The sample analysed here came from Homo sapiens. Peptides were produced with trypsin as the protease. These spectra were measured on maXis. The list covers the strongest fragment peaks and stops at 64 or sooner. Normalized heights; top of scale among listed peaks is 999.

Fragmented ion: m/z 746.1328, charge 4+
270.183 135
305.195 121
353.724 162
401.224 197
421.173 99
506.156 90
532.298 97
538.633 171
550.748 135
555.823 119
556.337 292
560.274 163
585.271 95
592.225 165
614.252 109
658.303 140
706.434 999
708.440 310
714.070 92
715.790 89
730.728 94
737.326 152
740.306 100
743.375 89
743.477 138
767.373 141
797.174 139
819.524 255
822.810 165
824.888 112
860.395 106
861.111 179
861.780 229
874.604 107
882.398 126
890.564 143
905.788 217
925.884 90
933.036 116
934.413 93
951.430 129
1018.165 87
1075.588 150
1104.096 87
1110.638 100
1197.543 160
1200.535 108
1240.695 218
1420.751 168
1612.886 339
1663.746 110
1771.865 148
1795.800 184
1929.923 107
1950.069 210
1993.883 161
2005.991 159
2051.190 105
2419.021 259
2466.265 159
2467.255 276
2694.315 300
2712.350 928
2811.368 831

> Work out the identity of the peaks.
- y5++, 305.195
- y6 +P, 706.434
- y6++, 353.724
- y7 +L, 819.524
- y8 +A, 890.564
- y10 +GY, 1110.638
- y10++, 555.823
- y14, 1612.886
- y17 +HTV, 1950.069
- y19++ +VT, 1075.588
- y20++ +G, 1104.096
- y23 +SGD, 2466.265
- y24+++ +D, 861.111
- y25 +M, 2712.350
- y26 +V, 2811.368
- b3 +GIV, 270.183
- b4 +M, 401.224
- b12++, 585.271
- b26, 2694.315
- int(EGYA), 421.173
- int(PIYEG), 560.274
- y23 13C, 2467.255

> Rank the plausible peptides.
1. GIVMDSGDGVTHTVPIYEGYALPHAILR | 99%

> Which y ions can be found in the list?
y5, y6, y7, y8, y10, y14, y17, y19, y20, y23, y24, y25 and y26.

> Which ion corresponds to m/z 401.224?
At m/z 401.224: b4, corresponding to the first 4 residues (GIVM), charge 1+.